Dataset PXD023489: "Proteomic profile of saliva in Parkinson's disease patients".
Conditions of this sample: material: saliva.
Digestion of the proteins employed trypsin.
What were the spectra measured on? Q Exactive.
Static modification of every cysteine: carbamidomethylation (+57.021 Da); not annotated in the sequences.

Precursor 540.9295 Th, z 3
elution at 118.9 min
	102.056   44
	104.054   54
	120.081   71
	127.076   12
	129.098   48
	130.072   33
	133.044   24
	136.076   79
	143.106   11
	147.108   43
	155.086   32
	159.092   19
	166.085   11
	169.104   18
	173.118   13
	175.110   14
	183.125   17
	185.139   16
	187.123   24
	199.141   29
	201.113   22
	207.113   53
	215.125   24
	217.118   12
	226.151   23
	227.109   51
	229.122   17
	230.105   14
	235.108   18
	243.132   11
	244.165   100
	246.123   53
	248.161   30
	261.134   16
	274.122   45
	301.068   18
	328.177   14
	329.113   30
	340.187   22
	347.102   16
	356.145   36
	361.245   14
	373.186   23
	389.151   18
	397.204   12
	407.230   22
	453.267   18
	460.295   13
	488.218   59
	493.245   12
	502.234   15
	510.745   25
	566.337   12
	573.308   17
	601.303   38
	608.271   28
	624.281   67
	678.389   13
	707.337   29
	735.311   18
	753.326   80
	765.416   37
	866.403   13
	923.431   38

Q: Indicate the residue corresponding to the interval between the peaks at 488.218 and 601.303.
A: gap=113.085; residue=leucine or isoleucine (L/I); residue mass=113.084

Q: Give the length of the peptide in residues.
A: The peptide is 14 residues long.

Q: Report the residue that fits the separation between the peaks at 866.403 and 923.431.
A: The separation is 57.028, consistent with glycine (G) at residue mass 57.021.

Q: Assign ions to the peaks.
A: E immonium 102.056 | a1 133.044 | Y immonium 136.076 | y2 244.165 | b2 274.122 | internal EGC 347.102 | y3 407.230 | b4 488.218 | y9-NH3++ 502.234 | y9++ 510.745 | a5 573.308 | b5 601.303 | y5 624.281 | y6-H2O 735.311 | y6 753.326 | y7 866.403 | y8 923.431

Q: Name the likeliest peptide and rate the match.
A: CLVDLPGLEGCYPK (0.99)

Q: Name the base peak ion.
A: m/z 244.165 = y2; the last 2 residues (PK), charge 1+.